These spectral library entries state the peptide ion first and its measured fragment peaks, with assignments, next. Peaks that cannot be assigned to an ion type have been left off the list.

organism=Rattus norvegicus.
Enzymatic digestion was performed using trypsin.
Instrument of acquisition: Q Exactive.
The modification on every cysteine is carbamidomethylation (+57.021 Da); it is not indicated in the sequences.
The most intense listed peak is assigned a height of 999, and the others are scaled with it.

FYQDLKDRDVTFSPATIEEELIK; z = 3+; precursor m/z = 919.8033
260.197	130	y2
283.144	761	a2
292.129	88	int. YQ
311.139	286	b2
439.196	109	b3
501.219	145	int. IEEE
554.225	153	b4
562.813	101	y10-H2O++
631.369	78	y5
760.411	250	y6
873.494	143	y7
883.434	79	b15-H2O++
914.129	74	prec-NH3+++
974.540	360	y8
1142.627	999	y10
1181.559	295	b9
1229.653	269	y11
1528.737	175	b12
1597.768	78	b13-H2O
1866.891	170	b16-H2O
1962.993	198	y17
2204.165	211	y19
2319.203	336	y20
2385.135	316	b20
2447.263	506	y21
Match probability: 0.99